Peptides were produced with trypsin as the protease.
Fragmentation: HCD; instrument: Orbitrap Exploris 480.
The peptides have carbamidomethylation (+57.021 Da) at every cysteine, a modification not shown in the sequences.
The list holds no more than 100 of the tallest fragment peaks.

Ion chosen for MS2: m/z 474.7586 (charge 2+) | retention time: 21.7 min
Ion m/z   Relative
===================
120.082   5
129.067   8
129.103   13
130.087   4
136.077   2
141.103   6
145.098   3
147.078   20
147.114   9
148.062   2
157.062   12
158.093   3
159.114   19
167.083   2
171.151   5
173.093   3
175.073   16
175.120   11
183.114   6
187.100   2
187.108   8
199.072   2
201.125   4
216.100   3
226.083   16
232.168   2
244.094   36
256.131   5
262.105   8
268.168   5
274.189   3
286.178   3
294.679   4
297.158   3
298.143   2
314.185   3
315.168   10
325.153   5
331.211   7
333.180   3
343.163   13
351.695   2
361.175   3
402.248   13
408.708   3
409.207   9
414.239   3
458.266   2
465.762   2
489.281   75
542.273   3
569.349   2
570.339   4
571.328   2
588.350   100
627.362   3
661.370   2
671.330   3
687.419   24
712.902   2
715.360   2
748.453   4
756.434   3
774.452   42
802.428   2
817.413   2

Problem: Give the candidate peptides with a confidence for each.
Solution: {"SSSVVSAGVR": "confident"}

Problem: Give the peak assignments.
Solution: [(129.067, "AG internal"), (147.078, "a_2"), (157.062, "b_2-H2O"), (158.093, "y_1-NH3"), (159.114, "SV-CO internal"), (175.073, "b_2"), (175.120, "y_1"), (187.108, "SV internal"), (216.100, "SAG internal"), (244.094, "b_3-H2O"), (262.105, "b_3"), (268.168, "SVV-H2O internal"), (274.189, "y_2"), (286.178, "SVV internal"), (294.679, "y_6++"), (314.185, "y_3-NH3"), (315.168, "VSAG internal"), (331.211, "y_3"), (333.180, "a_4"), (343.163, "b_4-H2O"), (361.175, "b_4"), (402.248, "y_4"), (489.281, "y_5"), (570.339, "y_6-H2O"), (571.328, "y_6-NH3"), (588.350, "y_6"), (687.419, "y_7"), (756.434, "y_8-H2O"), (774.452, "y_8")]

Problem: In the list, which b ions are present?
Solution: b2, b3 and b4.

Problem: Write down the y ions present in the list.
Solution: y1, y2, y3, y4, y5, y6, y7 and y8.

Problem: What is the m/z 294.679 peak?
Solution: The peak at m/z 294.679 comes from y_6++, that is, the last 6 residues (VSAGVR), charge 2+.

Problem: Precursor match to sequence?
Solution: The expected m/z is 474.7591, making the error -1.0 ppm.